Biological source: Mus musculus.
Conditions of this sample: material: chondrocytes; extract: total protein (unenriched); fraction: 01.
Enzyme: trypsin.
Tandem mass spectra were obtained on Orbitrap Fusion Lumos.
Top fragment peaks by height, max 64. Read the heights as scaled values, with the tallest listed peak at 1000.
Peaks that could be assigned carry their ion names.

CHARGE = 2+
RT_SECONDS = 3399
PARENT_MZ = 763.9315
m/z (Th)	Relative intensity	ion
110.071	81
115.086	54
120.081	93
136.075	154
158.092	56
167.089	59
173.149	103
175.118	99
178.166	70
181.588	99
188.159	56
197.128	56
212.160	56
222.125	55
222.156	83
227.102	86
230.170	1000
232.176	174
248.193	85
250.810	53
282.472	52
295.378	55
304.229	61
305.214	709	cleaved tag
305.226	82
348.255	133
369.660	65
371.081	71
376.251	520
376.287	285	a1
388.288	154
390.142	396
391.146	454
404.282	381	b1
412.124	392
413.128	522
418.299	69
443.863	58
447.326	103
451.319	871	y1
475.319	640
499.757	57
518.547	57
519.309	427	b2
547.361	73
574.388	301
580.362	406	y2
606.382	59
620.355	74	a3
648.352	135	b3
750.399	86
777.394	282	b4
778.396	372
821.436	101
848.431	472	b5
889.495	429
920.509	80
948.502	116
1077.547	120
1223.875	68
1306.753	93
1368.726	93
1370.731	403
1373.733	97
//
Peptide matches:
  [TMTpro]-VDEEAVEK[TMTpro] (almost certain, 99%)
PTMs: a TMTpro tag on the N-terminus and a TMTpro tag on K8
Elemental formula: C54[13C]14H113N11[15N]4O23
Calculated mass: 1525.8485 Da
Mass error: -0.0 ppm
Explained intensity: 31%
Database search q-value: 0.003
Protein: Tyrosine-protein kinase BAZ1B (Baz1b, Q9Z277)
Protein positions: 143-150
Protein's organism: Mus musculus
Residues whose order the peaks leave open: none